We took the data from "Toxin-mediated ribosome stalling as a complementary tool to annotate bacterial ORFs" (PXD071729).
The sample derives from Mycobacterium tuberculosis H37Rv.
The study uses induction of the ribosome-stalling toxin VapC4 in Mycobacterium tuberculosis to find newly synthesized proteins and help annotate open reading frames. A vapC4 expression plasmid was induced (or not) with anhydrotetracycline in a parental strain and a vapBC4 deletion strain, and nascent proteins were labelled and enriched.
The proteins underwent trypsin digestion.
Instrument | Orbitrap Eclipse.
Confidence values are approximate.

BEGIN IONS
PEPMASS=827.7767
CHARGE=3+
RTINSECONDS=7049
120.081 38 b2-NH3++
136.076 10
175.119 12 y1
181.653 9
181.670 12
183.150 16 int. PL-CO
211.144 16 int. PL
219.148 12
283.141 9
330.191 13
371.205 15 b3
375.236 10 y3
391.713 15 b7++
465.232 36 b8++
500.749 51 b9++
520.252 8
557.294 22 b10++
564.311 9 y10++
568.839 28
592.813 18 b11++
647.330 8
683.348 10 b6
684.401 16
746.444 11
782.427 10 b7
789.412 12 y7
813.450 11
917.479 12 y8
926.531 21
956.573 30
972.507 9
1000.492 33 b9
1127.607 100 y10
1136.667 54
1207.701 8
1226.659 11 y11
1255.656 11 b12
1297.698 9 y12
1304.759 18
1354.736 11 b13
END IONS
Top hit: RVDPTNVM[Oxidation]ALAAVPLQALDDLSR
Match confidence: 99%
Modified residues: oxidation on M8
Formula: C106H181N31O35S
Mass error: +1.0 ppm
Backbone bonds with an ion: 13 of 22
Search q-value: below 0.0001
Source protein: UPF0603 protein Rv2345 (Rv2345, P9WFJ5)
Residues: 199-221
Protein's organism: Mycobacterium tuberculosis
Order not shown by the fragments: R1-D3, P4-N6, P14-L15, A17-D20, L21-S22
Probable co-eluting peptide: FGFPAPLLEPLAVER (2+), giving y7 at 813.450, y8 at 926.531, y10 at 1136.667, y11 at 1207.701, y12 at 1304.759